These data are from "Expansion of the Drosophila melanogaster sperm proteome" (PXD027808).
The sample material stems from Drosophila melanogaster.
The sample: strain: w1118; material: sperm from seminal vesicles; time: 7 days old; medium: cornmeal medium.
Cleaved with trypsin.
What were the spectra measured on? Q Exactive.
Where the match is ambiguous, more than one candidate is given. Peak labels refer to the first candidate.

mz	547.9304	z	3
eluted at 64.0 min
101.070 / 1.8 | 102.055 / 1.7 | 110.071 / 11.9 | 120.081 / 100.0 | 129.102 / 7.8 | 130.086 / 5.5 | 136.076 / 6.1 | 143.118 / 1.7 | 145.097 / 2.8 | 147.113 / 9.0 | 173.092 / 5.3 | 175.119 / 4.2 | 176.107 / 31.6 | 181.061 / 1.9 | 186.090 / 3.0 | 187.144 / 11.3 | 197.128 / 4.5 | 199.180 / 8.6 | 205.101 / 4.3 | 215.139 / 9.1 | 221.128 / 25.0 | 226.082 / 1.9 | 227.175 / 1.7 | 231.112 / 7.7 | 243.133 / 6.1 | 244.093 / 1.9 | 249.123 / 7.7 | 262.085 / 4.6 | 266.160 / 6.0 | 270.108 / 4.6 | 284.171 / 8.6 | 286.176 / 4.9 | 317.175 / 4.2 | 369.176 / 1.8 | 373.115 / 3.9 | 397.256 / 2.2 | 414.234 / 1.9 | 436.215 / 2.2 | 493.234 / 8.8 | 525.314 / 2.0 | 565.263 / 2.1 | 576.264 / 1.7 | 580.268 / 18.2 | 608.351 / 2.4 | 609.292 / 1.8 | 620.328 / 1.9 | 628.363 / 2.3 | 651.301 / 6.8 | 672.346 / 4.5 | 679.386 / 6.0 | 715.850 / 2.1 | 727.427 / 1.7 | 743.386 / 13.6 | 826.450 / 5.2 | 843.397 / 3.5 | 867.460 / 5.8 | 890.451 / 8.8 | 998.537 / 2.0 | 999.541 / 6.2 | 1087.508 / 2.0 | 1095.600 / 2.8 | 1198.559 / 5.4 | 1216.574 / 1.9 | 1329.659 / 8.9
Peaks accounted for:
147.11 y1 +K
284.17 y2 +H
397.26 y3 +L
525.31 y4 +Q
672.35 y5 +M(+15.99)
743.39 y6 +A
890.45 y7 +F
576.26 y9 2+ +NM(+15.99)
249.12 b2 +FT
129.10 y1-H2O
130.09 y1-NH3
266.16 y2-H2O
608.35 y5-CH4SO
679.39 y6-CH4SO
826.45 y7-CH4SO
1216.57 y10-CH4SO
1329.66 y11-CH4SO
231.11 b2-H2O
221.13 a2
187.14 int. TL-CO
197.13 int. TL-H2O
215.14 int. TL
226.08 int. EN-H2O
243.13 int. LE
244.09 int. EN
262.09 int. NM(+15.99)
101.07 Imm-Q
102.06 Imm-E
110.07 Imm-H
120.08 Imm-F
Likeliest peptide: FTLENM(+15.99)FAM(+15.99)QLHK
Probability correct: 99%
Modified residues: oxidation on M6 and oxidation on M9
Chemical formula: C73H112N18O21S2
Theoretical neutral mass: 1640.7691 Da
Intensity explained: 63%
Cleavages seen: 9 of 12
Protein: Dynein-1, subspecies f (Dhc98D, Q9VAV5)
Organism: Drosophila melanogaster
Probable second peptide in the scan: TALIEAEDFASGSSSR (3+), giving b2 173.09, y1 175.12, b3 286.18, y4 436.22, y5 493.23, y6 580.27, y7 651.30